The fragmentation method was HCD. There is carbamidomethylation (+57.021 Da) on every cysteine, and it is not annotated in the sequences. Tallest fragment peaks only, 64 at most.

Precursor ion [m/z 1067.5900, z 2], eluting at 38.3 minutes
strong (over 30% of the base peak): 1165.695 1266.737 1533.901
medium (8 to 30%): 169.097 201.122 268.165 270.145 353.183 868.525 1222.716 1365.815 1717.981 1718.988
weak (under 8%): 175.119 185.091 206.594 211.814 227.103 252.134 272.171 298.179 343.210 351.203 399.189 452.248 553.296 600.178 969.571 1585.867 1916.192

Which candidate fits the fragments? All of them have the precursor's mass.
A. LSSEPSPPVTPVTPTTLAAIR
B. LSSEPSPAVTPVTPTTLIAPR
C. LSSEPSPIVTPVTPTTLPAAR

Option B. How many b and y ions does each candidate match? 4 for A, 11 for B and 4 for C.

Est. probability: 99%
Assignments:
- y1, 175.119
- y2, 272.171
- y3, 343.210
- y8, 868.525
- y9, 969.571
- y11, 1165.695
- y12, 1266.737
- y13, 1365.815
- y15, 1533.901
- y17, 1717.981
- b2, 201.122
- b3-H2O, 270.145
- b4-H2O, 399.189
- int PA, 169.097
- int PS, 185.091
- int EP, 227.103
- int PAV, 268.165
- int PSPA, 353.183
- int PSPAV, 452.248
- int PSPAVT, 553.296